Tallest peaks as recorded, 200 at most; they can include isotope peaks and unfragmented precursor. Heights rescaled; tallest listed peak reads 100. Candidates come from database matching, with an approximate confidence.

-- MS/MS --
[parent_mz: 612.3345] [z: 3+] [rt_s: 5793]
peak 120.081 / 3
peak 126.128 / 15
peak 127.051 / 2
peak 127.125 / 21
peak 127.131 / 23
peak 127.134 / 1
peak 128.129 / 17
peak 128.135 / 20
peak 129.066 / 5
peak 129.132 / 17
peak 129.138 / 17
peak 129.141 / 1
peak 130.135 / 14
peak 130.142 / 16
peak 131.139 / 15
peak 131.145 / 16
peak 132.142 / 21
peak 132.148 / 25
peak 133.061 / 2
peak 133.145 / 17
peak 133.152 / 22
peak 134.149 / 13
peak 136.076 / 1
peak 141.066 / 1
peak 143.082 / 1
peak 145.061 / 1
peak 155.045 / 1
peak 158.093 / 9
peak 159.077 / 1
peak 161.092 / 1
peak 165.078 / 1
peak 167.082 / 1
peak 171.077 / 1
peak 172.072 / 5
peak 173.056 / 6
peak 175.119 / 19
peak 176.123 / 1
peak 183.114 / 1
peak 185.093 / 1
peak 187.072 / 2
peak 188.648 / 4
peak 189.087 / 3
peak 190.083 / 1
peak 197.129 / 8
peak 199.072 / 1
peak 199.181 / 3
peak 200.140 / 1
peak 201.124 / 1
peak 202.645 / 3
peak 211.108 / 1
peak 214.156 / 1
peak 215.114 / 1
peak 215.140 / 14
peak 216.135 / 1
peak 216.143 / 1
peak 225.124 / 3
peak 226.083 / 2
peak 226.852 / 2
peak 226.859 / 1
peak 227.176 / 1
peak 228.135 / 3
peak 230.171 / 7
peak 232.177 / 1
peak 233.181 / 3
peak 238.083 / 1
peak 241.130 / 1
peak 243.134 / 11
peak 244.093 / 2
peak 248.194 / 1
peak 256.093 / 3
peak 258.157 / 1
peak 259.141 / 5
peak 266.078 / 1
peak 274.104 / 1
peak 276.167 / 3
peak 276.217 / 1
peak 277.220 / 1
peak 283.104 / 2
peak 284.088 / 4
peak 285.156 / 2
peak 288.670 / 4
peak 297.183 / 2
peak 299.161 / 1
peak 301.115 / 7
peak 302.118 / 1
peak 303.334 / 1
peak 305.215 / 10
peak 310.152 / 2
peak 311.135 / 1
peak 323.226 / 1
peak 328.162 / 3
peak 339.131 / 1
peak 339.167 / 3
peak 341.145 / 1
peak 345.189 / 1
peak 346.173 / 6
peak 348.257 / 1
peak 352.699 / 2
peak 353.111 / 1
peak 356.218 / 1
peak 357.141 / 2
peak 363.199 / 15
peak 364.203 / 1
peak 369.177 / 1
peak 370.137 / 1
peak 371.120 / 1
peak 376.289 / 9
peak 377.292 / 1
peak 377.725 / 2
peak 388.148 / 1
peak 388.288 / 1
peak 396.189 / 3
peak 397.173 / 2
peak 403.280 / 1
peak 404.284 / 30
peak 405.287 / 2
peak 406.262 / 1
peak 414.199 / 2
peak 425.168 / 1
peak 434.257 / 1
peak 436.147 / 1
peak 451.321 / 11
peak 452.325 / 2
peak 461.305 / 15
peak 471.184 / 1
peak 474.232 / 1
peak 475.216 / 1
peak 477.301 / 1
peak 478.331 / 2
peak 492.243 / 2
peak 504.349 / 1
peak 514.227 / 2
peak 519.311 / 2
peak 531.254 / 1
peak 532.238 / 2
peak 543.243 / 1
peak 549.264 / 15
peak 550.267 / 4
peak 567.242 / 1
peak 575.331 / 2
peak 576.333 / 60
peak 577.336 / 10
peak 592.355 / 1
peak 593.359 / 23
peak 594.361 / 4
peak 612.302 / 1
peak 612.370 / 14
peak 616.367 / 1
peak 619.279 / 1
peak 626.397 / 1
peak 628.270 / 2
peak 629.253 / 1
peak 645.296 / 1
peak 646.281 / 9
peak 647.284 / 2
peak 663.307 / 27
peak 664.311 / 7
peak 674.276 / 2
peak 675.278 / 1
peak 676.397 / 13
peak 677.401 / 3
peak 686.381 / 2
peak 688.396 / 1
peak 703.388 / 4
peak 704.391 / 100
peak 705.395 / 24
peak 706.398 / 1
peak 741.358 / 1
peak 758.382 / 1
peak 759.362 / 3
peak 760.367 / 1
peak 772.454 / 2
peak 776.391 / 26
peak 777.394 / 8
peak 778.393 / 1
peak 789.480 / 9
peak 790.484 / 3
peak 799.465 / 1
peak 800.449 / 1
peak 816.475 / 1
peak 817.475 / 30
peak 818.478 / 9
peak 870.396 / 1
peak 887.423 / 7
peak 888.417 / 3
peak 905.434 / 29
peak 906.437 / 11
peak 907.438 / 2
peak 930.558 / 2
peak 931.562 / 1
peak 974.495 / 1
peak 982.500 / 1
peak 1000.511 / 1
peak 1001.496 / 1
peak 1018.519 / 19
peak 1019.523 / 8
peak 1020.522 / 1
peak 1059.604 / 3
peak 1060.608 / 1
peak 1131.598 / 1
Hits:
* [TMTpro]-VGDQIIEINGESTR (high)
Elemental formula: C71[13C]7H132N20[15N]2O28; Cleavages seen: 13 of 13; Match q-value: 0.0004; Taxon: Rattus norvegicus; Measured neutral mass: 1833.982 Da
Labelled peaks:
126.128  reporter
127.125  reporter
127.131  reporter
127.134  reporter
128.129  reporter
128.135  reporter
129.132  reporter
129.138  reporter
129.141  reporter
130.135  reporter
130.142  reporter
131.139  reporter
131.145  reporter
132.142  reporter
132.148  reporter
133.145  reporter
133.152  reporter
134.149  reporter
145.061  int(GD-CO)
158.093  y1-NH3+
159.077  int(GE-CO)
161.092  int(ST-CO)
171.077  int(ST-H2O)
172.072  int(NG)
173.056  int(GD)
175.119  y1+
176.123  y1+ iso1
187.072  int(GE)
189.087  int(ST)
199.181  int(II-CO)
200.140  int(IN-CO)
215.140  int(IE-CO)
216.143  int(IE-CO) iso1
225.124  int(IE-H2O)
227.176  int(II)
228.135  int(IN)
243.134  int(IE)
244.093  int(DQ)
256.093  int(GES-H2O)
258.157  y2-H2O+
259.141  y2-NH3+
274.104  int(GES)
276.167  y2+
285.156  int(ING)
301.115  int(GDQ)
302.118  int(GDQ) iso1
305.215  cleaved tag
345.189  y3-H2O+
346.173  y3-NH3+
356.218  int(IIE)
363.199  y3+
364.203  y3+ iso1
376.289  a1+
377.292  a1+ iso1
388.148  int(NGES)
404.284  b1+
405.287  b1+ iso1
414.199  int(GDQI)
461.305  b2+
474.232  y4-H2O+
475.216  y4-NH3+
492.243  y4+
531.254  y5-H2O+
532.238  y5-NH3+
549.264  y5+
550.267  y5+ iso1
576.333  b3+
577.336  b3+ iso1
645.296  y6-H2O+
646.281  y6-NH3+
647.284  y6-NH3+ iso1
663.307  y6+
664.311  y6+ iso1
676.397  a4+
677.401  a4+ iso1
686.381  b4-H2O+
704.391  b4+
705.395  b4+ iso1
706.398  b4+ iso2
758.382  y7-H2O+
759.362  y7-NH3+
760.367  y7-NH3+ iso1
776.391  y7+
777.394  y7+ iso1
778.393  y7+ iso2
789.480  a5+
790.484  a5+ iso1
799.465  b5-H2O+
800.449  b5-NH3+
817.475  b5+
818.478  b5+ iso1
887.423  y8-H2O+
905.434  y8+
906.437  y8+ iso1
907.438  y8+ iso2
930.558  b6+
931.562  b6+ iso1
1000.511  y9-H2O+
1001.496  y9-NH3+
1018.519  y9+
1019.523  y9+ iso1
1020.522  y9+ iso2
1059.604  b7+
1060.608  b7+ iso1
1131.598  y10+

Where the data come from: The sample was obtained from Rattus norvegicus. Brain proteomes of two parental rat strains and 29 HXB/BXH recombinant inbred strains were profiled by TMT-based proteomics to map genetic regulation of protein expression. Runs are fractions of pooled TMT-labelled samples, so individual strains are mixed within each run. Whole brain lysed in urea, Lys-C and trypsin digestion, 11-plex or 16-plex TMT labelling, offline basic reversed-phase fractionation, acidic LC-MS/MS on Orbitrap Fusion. The sample: material: whole brain. Protease: trypsin. Mass spectrometer: Orbitrap Fusion. Fragmentation method: HCD.